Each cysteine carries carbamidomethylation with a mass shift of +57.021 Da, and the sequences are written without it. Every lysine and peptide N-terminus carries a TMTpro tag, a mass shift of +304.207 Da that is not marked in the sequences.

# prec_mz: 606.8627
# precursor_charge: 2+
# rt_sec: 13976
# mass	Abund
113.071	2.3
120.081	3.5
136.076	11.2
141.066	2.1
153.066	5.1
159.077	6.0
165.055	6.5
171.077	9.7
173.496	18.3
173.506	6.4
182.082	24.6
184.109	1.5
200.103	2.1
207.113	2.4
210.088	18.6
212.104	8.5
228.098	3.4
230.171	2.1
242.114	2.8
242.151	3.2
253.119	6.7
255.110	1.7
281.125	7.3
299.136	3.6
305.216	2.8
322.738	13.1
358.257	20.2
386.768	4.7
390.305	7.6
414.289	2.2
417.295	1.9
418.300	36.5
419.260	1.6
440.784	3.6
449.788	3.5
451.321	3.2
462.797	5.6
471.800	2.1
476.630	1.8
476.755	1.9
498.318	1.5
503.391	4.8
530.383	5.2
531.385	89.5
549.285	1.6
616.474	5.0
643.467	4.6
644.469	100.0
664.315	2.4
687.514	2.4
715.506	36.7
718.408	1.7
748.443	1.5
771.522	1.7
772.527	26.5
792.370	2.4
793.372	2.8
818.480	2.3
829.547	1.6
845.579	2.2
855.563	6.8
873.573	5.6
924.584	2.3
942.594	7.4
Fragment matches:
| m/z | ion |
|---|---|
| 644.47 | b3 |
| 531.39 | b2 |
| 715.51 | b4 |
| 418.30 | b1 |
| 772.53 | b5 |
| 182.08 | y1 |
| 136.08 | Imm-Y |
| 390.31 | a1 |
| 942.59 | b7-H2O |
| 855.56 | b6-H2O |
| 253.12 | y2 |
| 159.08 | internal-GT |
| 873.57 | b6 |
| 616.47 | a3 |
| 503.39 | a2 |
| 242.15 | internal-IAG |
| 305.22 | tag ion |
| 687.51 | a4 |
| 845.58 | a6 |
| 141.07 | internal-GT-H2O |
Candidates: {"LIIAGTSAY": 0.99}
Modified residues: only the fixed ones
Molecular formula: C50[13C]7H94N10[15N]2O16
Calculated monoisotopic mass: 1211.7086 Da
Matched intensity: 66%
Bonds covered: 8 of 8
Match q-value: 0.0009
From protein: Serine hydroxymethyltransferase, mitochondrial (Shmt2, Q9CZN7)
Location: 220-228
Neutral mass: 1211.711 Da
Termini: one end was not made by the enzyme
Order taken from the database: none

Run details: Species: Mus musculus. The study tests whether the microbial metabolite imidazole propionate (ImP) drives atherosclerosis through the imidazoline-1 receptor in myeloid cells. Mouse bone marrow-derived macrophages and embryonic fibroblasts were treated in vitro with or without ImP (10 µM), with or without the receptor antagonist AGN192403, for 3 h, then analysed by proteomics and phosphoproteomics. Protein digestion was performed with trypsin. For these measurements the instrument was Orbitrap Fusion and fragmentation was done by HCD.